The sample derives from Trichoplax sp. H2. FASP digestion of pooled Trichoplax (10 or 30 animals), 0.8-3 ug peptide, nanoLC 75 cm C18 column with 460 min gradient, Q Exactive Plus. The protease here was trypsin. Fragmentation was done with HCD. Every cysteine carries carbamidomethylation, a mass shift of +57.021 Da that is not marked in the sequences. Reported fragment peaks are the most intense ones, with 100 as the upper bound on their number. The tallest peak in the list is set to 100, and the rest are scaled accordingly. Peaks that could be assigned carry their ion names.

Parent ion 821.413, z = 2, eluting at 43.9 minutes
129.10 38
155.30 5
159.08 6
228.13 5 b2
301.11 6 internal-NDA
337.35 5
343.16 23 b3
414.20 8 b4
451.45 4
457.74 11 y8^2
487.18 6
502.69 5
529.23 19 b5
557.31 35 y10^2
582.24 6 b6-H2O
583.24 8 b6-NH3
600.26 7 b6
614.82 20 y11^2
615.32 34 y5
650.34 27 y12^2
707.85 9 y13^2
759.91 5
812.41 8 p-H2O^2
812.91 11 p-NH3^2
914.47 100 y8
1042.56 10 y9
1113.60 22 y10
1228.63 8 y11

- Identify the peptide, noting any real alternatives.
  #1 INDAN[Deamidated]AKPTTPSQQR (99%)

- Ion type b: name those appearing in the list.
  b2, b3, b4, b5 and b6.